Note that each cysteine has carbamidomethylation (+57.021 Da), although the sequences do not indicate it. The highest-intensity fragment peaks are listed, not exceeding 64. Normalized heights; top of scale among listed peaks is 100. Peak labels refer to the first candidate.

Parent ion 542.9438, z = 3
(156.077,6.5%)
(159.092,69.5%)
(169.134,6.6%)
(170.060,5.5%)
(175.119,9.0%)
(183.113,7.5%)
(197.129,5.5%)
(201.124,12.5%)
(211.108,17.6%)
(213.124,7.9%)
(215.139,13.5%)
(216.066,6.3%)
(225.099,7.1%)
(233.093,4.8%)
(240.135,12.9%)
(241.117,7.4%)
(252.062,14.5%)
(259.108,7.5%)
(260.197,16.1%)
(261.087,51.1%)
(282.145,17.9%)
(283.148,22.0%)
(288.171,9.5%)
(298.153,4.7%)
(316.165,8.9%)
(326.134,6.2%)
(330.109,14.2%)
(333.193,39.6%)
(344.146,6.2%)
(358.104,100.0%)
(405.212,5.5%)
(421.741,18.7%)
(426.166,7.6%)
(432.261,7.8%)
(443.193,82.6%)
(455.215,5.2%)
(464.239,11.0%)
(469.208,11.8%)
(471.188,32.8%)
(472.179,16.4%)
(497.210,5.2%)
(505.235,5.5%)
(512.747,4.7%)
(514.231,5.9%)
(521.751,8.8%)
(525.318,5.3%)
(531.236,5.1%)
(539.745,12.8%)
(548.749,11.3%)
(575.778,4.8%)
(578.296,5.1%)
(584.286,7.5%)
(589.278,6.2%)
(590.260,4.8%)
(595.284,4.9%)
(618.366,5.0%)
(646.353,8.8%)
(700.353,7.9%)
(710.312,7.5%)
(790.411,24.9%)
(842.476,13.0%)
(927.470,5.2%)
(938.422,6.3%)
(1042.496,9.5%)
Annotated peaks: y2 333.193, y3 432.261, y5 618.366, y7 790.411, y8 927.470, y8^2 464.239, y9 1042.496, y9^2 521.751, y10^2 578.296, b6 700.353, b9^2 505.235, b10^2 548.749, y2-NH3 316.165, y9-H2O^2 512.747, b2-H2O 240.135, b2-NH3 241.117, b4-NH3 455.215, b10-H2O^2 539.745, b11-H2O^2 589.278, int EVD-H2O 326.134, int EVD 344.146, imm(W) 159.092
What it could be:
1. KEVDIN[+0.9840]HGDSVVWK 99%
Molecular formula: C72H111N19O24; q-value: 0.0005; Species: Bombyx mori; Neutral mass: 1625.810 Da

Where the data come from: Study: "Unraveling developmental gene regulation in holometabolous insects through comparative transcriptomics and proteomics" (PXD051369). Taxonomy: Bombyx mori. The sample: material: whole animal; time: egg, freshly laid (white); stage: egg. Digestion of the proteins employed trypsin. How were the spectra acquired? On Orbitrap Exploris 480, using HCD.